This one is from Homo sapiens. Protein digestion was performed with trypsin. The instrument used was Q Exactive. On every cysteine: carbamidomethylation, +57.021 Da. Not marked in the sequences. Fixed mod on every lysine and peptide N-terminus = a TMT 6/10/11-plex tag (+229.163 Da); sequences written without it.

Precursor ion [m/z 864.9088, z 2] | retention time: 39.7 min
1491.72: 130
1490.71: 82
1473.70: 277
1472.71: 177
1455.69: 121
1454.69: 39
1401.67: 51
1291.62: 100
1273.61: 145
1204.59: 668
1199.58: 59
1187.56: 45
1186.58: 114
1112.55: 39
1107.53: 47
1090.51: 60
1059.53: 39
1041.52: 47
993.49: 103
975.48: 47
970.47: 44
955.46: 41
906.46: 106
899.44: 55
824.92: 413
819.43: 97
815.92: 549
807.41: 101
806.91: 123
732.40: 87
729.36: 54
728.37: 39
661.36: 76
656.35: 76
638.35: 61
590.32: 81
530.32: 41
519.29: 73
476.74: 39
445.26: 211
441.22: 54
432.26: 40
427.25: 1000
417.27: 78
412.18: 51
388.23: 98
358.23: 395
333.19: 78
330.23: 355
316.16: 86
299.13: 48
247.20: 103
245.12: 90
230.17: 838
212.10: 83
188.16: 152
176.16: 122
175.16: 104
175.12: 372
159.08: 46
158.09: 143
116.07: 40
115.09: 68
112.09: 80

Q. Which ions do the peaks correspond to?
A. 175.12 y1 +R, 333.19 y3 +AS, 432.26 y4 +V, 519.29 y5 +S, 590.32 y6 +A, 661.36 y7 +A, 732.40 y8 +A, 819.43 y9 +S, 906.46 y10 +S, 993.49 y11 +S, 1107.53 y12 +N, 1204.59 y13 +P, 358.23 b1 +Q, 158.09 y1-NH3, 245.12 y2-NH3, 316.16 y3-NH3, 975.48 y11-H2O, 1090.51 y12-NH3, 1186.58 y13-H2O, 1187.56 y13-NH3, 1273.61 y14-H3PO4, 427.25 b2-H3PO4, 638.35 b4-H3PO4, 899.44 b7-H3PO4, 970.47 b8-H3PO4, 1041.52 b9-H3PO4, 1112.55 b10-H3PO4, 1199.58 b11-H3PO4, 330.23 a1, 815.92 prec-H3PO4++, 159.08 internal SA, 212.10 internal PN, 299.13 internal PNS, 112.09 immonium R-NH3, 230.17 whole tag

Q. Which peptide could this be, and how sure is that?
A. QS(ph)PNSSSAAASVASR [0.99]

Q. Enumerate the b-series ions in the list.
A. b1.

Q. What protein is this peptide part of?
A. Probable E3 ubiquitin-protein ligase IRF2BPL (IRF2BPL, Q9H1B7), residues 214 to 228.

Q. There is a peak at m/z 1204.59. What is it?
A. m/z 1204.59, ion y13, the last 13 residues (PNSSSAAASVASR), charge 1+.

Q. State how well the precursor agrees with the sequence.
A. Compared with the calculated m/z (864.9094), the error amounts to -0.7 ppm.